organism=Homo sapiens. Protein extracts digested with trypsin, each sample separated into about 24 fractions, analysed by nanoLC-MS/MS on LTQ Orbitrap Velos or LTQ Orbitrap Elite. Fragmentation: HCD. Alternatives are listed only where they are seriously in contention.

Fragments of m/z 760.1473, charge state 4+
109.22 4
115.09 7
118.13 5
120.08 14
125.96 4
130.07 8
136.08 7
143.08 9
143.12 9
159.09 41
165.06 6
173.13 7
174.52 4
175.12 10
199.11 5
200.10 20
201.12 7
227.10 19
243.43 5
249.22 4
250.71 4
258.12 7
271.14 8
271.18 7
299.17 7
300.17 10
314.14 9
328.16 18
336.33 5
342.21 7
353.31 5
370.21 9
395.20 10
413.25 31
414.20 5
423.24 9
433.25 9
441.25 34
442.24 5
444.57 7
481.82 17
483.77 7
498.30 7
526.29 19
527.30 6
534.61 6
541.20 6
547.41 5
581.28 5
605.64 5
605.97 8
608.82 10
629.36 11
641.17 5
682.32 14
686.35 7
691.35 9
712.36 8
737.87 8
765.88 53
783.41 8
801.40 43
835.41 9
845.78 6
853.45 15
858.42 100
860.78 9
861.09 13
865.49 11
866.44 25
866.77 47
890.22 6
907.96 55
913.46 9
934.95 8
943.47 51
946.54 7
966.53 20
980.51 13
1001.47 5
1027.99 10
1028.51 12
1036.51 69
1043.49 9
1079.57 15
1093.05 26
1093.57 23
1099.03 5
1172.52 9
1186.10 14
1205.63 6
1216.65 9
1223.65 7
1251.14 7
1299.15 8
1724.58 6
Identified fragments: a2 at 115.09; immonium F at 120.08; b2 at 143.08; immonium W at 159.09; y1 at 175.12; internal PE-CO at 199.11; b3 at 200.10; internal PE at 227.10; internal WA at 258.12; b4 at 271.14; internal GAGL at 299.17; a5 at 300.17; internal PES at 314.14; b5 at 328.16; a6 at 413.25; b6-H2O at 423.24; y7^2 at 433.25; b6 at 441.25; internal PESVI at 526.29; y15^3 at 534.61; y17^3 at 605.64; y10^2 at 608.82; y5 at 629.36; y19^3 at 691.35; y14^2 at 765.88; y15^2 at 801.40; b10 at 853.45; y16^2 at 858.42; y7 at 865.49; y24^3 at 866.44; y24^3 M+1 at 866.77; y17^2 at 907.96; y18-NH3^2 at 934.95; y18^2 at 943.47; b11 at 966.53; y8 at 980.51; y19-NH3^2 at 1027.99; y19^2 at 1036.51; y9 at 1079.57; y20^2 at 1093.05; y22^2 at 1186.10; b13-H2O at 1205.63; y10 at 1216.65; b13 at 1223.65; y24^2 at 1299.15
Suggested sequence: AAGAGLPESVIWAVNAGGEAHVDVHGIHFR [high]
Modifications: none
Chemical formula: C136H205N41O39
Calculated mass: 3036.5318 Da
Error: +9.3 ppm
Matched intensity: 71%
Bonds covered: 19 of 29
From protein: Malectin (MLEC, Q14165)
Location: 39-68
Observed mass: 3036.560 Da